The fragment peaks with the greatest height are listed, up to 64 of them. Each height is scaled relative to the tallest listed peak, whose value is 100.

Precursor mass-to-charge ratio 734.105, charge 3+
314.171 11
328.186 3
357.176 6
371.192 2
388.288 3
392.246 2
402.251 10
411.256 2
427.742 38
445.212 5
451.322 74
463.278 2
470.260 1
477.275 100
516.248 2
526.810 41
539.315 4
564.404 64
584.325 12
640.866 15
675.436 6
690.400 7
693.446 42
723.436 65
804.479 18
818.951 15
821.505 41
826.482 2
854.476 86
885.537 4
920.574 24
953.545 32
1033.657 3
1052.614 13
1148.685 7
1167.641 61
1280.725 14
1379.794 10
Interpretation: (tmtpro)-SFLAMVVDIVQELK(tmtpro) (high, 99%)
Elemental formula: C89[13C]14H172N18[15N]4O27S
Calculated monoisotopic mass: 2199.2834 Da
Explained intensity: 72%
Backbone bonds with an ion: 12 of 13
Protein match: Pyridoxal kinase (PDXK, O00764)
Species: Homo sapiens
Order not shown by the fragments: L3-A4
Marked peaks: int(VVD) 314.171; int(VDI) 328.186; int(VQE) 357.176; int(QEL) 371.192; b1 392.246; y4-H2O 2+ 402.251; y4 2+ 411.256; int(MVVD) 445.212; y1 451.322; int(IVQE) 470.260; b2 539.315; y2 564.404; y3-H2O 675.436; y3 693.446; b4 723.436; y4-NH3 804.479; y4 821.505; a5 826.482; b5 854.476; y5 920.574; b6 953.545; y6 1033.657; b7 1052.614; y7 1148.685; b8 1167.641; b9 1280.725; b10 1379.794

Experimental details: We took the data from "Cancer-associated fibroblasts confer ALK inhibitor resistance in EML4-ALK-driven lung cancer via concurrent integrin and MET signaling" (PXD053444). Organism(s): Homo sapiens. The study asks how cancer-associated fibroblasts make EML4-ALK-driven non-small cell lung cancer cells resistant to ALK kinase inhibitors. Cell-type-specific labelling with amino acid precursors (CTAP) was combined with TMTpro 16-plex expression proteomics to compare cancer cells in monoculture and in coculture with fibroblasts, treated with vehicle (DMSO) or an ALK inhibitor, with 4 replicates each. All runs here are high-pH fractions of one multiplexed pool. Urea lysis, reduction/alkylation, Lys-C digestion, TMTpro 16-plex labelling, pooling, high-pH reversed-phase fractionation into 24 concatenated fractions; nanoLC C18 120-min gradient, Q Exactive HF-X, top-20 DDA. Experimental condition: run type: fraction series; extract: whole proteome (no phospho-enrichment); tmt channels: vehicle (DMSO) or ALK inhibitor (AL1), monoculture or coculture with fibroblasts, 4 replicates each; fraction: 14.